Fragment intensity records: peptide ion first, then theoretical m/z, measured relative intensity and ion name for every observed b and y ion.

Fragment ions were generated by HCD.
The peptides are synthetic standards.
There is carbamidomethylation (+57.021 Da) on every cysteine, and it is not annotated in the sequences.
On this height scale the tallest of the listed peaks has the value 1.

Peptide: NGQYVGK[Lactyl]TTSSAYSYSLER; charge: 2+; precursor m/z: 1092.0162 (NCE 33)
1720.839 = 0.26 "y15"
1621.770 = 0.93 "y14"
1564.749 = 0.22 "y13"
1364.633 = 0.79 "y12"
1263.585 = 0.38 "y11"
1162.537 = 0.36 "y10"
1075.505 = 0.40 "y9"
988.473 = 0.26 "y8"
920.447 = 0.14 "b8"
917.436 = 0.17 "y7"
754.373 = 0.12 "y6"
463.194 = 0.33 "b4"
304.162 = 0.12 "y2"
300.130 = 1.00 "b3"
175.119 = 0.31 "y1"
172.072 = 0.12 "b2"

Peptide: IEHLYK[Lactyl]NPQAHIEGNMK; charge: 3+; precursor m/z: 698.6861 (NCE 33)
1238.595 = 0.18 "y11"
1124.552 = 0.48 "y10"
1027.499 = 0.11 "y9"
970.499 = 0.28 "b7"
899.440 = 0.43 "y8"
857.933 = 0.18 "y14++"
856.456 = 0.18 "b6"
828.403 = 0.45 "y7"
801.391 = 0.29 "y13++"
719.859 = 0.09 "y12++"
702.357 = 0.19 "b11++"
691.344 = 0.27 "y6"
656.340 = 0.18 "b5"
619.801 = 0.16 "y11++"
578.260 = 0.40 "y5"
562.779 = 0.39 "y10++"
493.277 = 0.28 "b4"
450.224 = 0.10 "y8++"
449.218 = 0.21 "y4"
414.705 = 0.20 "y7++"
380.193 = 1.00 "b3"
278.153 = 0.13 "y2"
147.113 = 0.56 "y1"

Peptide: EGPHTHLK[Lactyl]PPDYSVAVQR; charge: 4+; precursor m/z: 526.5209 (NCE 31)
1531.718 = 0.01 "b13"
1444.686 = 0.01 "b12"
1281.622 = 0.01 "b11"
1069.542 = 0.01 "b9"
972.490 = 0.39 "b8"
937.474 = 0.01 "y8"
822.447 = 0.04 "y7"
815.897 = 0.01 "b14++"
772.374 = 0.07 "b7"
766.362 = 0.09 "b13++"
722.846 = 0.05 "b12++"
666.351 = 0.01 "y11++"
659.383 = 0.13 "y6"
659.290 = 0.04 "b6"
641.315 = 0.21 "b11++"
583.801 = 0.02 "b10++"
572.352 = 0.32 "y5"
535.275 = 0.08 "b9++"
486.749 = 0.13 "b8++"
473.283 = 1.00 "y4"
469.241 = 0.01 "y8++"
427.879 = 0.02 "b11+++"
421.183 = 0.04 "b4"
411.727 = 0.01 "y7++"
402.246 = 0.37 "y3"
389.537 = 0.01 "b10+++"
386.690 = 0.01 "b7++"
357.186 = 0.04 "b9+++"
303.178 = 0.25 "y2"
286.679 = 0.01 "y5++"
237.145 = 0.05 "y4++"
201.627 = 0.02 "y3++"
187.071 = 0.01 "b2"
175.119 = 0.23 "y1"

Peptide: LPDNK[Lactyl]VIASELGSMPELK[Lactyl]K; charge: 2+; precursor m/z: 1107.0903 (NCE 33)
1474.782 = 0.44 "y13"
1361.698 = 0.43 "y12"
1290.661 = 0.26 "y11"
961.502 = 0.19 "y8"
852.483 = 0.16 "b7"
739.398 = 0.53 "b6"
686.408 = 1.00 "y5"
640.330 = 0.37 "b5"
460.313 = 0.16 "y3"
440.214 = 0.30 "b4"
347.229 = 0.38 "y2"
326.171 = 0.15 "b3"
211.144 = 0.18 "b2"
147.113 = 0.26 "y1"

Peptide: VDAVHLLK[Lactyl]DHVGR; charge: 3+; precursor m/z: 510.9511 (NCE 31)
1200.637 = 0.01 "b10"
1146.638 = 0.08 "y9"
1063.578 = 0.02 "b9"
1009.579 = 0.18 "y8"
948.551 = 0.01 "b8"
896.495 = 0.46 "y7"
783.411 = 0.22 "y6"
748.435 = 0.01 "b7"
716.389 = 0.56 "y12++"
678.867 = 0.02 "b12++"
658.875 = 0.23 "y11++"
635.351 = 0.08 "b6"
623.357 = 0.16 "y10++"
600.822 = 0.03 "b10++"
583.295 = 0.26 "y5"
573.823 = 1.00 "y9++"
532.293 = 0.03 "b9++"
522.267 = 0.13 "b5"
505.293 = 0.34 "y8++"
474.779 = 0.01 "b8++"
468.268 = 0.37 "y4"
448.751 = 0.20 "y7++"
392.209 = 0.09 "y6++"
385.208 = 0.04 "b4"
331.209 = 0.24 "y3"
292.151 = 0.02 "y5++"
286.140 = 0.64 "b3"
234.638 = 0.11 "y4++"
232.140 = 0.26 "y2"
215.103 = 0.60 "b2"
175.119 = 0.23 "y1"

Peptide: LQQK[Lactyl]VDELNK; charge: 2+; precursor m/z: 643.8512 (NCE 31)
1173.611 = 0.03 "y9"
1045.552 = 0.55 "y8"
1026.547 = 0.01 "b8"
917.494 = 0.41 "y7"
913.463 = 0.03 "b7"
717.378 = 0.48 "y6"
669.393 = 0.04 "b5"
618.309 = 0.50 "y5"
587.309 = 0.10 "y9++"
570.798 = 0.01 "b9++"
570.325 = 0.27 "b4"
523.280 = 0.07 "y8++"
503.282 = 0.23 "y4"
459.251 = 0.06 "y7++"
457.235 = 0.09 "b7++"
392.714 = 0.02 "b6++"
374.240 = 0.23 "y3"
370.208 = 0.13 "b3"
359.193 = 0.02 "y6++"
261.156 = 0.40 "y2"
242.150 = 1.00 "b2"
147.113 = 0.32 "y1"

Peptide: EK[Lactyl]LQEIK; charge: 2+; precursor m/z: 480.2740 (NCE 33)
830.498 = 0.05 "y6"
700.351 = 0.02 "b5"
630.382 = 1.00 "y5"
571.309 = 0.06 "b4"
517.298 = 0.37 "y4"
443.250 = 0.04 "b3"
415.753 = 0.04 "y6++"
389.239 = 0.23 "y3"
330.166 = 0.18 "b2"
315.695 = 0.01 "y5++"
260.197 = 0.66 "y2"
147.113 = 0.66 "y1"

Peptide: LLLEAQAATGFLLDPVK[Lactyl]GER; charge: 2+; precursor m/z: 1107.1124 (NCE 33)
1873.965 = 0.02 "y17"
1744.923 = 0.06 "y16"
1673.886 = 0.06 "y15"
1545.827 = 0.19 "y14"
1474.790 = 0.24 "y13"
1403.753 = 0.23 "y12"
1302.705 = 0.22 "y11"
1245.684 = 0.07 "y10"
1098.615 = 0.13 "y9"
985.531 = 0.09 "y8"
872.447 = 0.14 "y7"
810.472 = 0.02 "b8"
757.420 = 1.00 "y6"
668.398 = 0.02 "b6"
561.299 = 0.06 "y4"
540.339 = 0.03 "b5"
469.302 = 0.05 "b4"
361.183 = 0.05 "y3"
340.259 = 0.02 "b3"
227.175 = 0.20 "b2"
175.119 = 0.14 "y1"